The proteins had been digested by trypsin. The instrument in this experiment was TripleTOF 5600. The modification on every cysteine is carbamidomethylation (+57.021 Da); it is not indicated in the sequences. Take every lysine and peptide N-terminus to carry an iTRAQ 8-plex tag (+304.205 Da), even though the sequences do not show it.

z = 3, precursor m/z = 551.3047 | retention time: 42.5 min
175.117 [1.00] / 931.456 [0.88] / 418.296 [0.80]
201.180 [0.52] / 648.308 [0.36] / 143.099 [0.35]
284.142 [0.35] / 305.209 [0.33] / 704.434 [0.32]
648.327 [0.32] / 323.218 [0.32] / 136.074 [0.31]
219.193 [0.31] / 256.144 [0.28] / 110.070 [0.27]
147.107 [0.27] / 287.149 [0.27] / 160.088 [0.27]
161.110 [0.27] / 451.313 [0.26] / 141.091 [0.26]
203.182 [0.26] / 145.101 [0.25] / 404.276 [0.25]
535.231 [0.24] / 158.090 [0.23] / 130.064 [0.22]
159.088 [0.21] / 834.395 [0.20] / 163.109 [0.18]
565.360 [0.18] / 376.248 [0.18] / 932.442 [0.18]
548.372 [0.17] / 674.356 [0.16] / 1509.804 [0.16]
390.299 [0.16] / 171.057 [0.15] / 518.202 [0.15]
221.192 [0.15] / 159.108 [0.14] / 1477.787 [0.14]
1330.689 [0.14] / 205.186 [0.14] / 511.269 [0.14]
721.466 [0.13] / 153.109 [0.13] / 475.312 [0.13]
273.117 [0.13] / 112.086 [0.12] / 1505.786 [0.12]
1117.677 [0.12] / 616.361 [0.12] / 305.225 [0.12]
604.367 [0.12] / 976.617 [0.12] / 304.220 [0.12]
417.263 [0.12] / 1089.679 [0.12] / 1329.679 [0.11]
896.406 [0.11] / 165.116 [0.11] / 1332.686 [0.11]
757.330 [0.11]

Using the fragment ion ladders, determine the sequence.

The precursor m/z of 551.3047 at charge 3+ translates to a neutral mass of 1650.892 Da.

Start at 19.018 (water plus a proton) and follow the y series from the C-terminus:
y1 175.117: +156.099 = R
y 535.231: +360.114 = a gap that this step does not resolve
y 648.308: +113.077 = L/I
y 834.395: +186.087 = W
y 931.456: +97.061 = P
Last y -> MH+ (whole peptide): 720.44 = a gap that this step does not resolve

The b series goes from the N-terminus, and its starting value is a proton (1.007):
b1 418.296: +417.289 = L/I with the terminal +304.21
b2 565.360: +147.064 = F
b3 721.466: +156.106 = R
b 1117.677: +396.211 = a gap that this step does not resolve
b 1477.787: +360.110 = a gap that this step does not resolve
What remains between the final b ion and the whole peptide (MH+, less water)? 156.10 = R

What the steps support is LFRPWL[360.110]R; they leave the rest open. Leu and Ile weigh the same, so both are written L.

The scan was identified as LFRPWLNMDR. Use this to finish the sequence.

NMD accounts for the 360.110 gap (calc. 360.110).
Whole peptide: calculated 1650.897 Da, measured 1650.892.

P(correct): 0.99
Fragment annotation: 112.09 Imm-R-NH3 | 158.09 y1-NH3+ | 175.12 y1+ | 273.12 y2-NH3+ | 305.21 whole tag | 390.30 a1+ | 418.30 b1+ | 518.20 y4-NH3+ | 535.23 y4+ | 565.36 b2+ | 616.36 b7++ | 648.31 y5+ | 704.43 b3-NH3+ | 721.47 b3+ | 757.33 int. PWLNMD | 834.40 y6+ | 931.46 y7+ | 1089.68 a6+ | 1117.68 b6+ | 1477.79 b9+